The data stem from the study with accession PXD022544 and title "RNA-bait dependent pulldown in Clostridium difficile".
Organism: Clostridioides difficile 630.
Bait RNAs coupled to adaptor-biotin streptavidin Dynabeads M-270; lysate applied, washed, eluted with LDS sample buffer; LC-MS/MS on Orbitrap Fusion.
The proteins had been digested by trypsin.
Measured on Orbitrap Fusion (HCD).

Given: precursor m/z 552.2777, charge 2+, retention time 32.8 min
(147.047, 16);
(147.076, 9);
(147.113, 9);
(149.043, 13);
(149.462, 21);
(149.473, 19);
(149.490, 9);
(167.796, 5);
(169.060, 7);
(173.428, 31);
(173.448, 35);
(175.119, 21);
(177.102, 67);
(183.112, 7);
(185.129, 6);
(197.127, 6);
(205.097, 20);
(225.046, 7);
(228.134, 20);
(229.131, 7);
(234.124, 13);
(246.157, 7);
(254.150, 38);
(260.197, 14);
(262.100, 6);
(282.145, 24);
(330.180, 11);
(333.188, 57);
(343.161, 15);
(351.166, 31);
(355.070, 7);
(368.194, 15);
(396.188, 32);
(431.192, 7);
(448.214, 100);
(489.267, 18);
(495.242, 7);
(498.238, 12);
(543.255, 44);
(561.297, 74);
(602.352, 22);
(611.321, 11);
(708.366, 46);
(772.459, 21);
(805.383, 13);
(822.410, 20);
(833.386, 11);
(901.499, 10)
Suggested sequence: [Gln->pyro-Glu]-QGINFIDSAR
Confidence: confident, 99%
Could also be: none
Formula: C48H74N14O16
Error: +0.1 ppm
Matched intensity: 52%
Backbone bonds with an ion: 8 of 9
Species: Clostridioides difficile
Precursor neutral mass: 1102.541 Da
Order not fixed by the main ion series: Q1-G2
Fragment matches: 448.214 y4, 561.297 y5, 333.188 y3, 708.366 y6, 543.255 b5, 254.150 a3, 396.188 b4, 282.145 b3, 175.119 y1, 228.134 internal-IN, 822.410 y7, 368.194 a4, 805.383 y7-17, 229.131 y2-17, 169.060 b2, 246.157 y2, 431.192 y4-17